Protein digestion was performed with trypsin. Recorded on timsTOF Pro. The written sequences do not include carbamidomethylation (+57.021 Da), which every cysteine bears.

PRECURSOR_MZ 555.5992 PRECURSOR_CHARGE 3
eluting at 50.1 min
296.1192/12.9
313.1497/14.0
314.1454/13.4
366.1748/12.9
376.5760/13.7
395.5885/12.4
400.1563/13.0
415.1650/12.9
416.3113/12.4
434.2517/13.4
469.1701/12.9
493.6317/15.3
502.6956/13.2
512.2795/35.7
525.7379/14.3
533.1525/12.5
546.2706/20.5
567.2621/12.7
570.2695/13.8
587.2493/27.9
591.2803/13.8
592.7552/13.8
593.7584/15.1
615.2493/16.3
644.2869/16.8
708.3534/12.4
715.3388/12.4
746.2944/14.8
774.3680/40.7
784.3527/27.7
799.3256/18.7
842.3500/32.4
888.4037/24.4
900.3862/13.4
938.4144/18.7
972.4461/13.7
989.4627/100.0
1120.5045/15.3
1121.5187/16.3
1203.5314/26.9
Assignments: 512.2795: y4 | 774.3680: y6 +FD | 888.4037: y7 +N | 989.4627: y8 +T | 1120.5045: y9 +M | 972.4461: y8-NH3 | 1203.5314: y10-H2O | 313.1497: b3-H2O | 366.1748: int(DHL) | 400.1563: int(FDH)
Candidates, best first:
1) TQTLTMTNFDHLDK, 0.90
PTMs: none
Elemental formula: C71H113N19O25S
Mass error: -7.1 ppm
Share of listed intensity explained: 38%
Bond coverage: 5 of 13
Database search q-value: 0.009
From protein: Intelectin 1 (LOC116040417, A0A8C9ZZQ2)
Order not shown by the fragments: T1-T5, F9-D10, H11-K14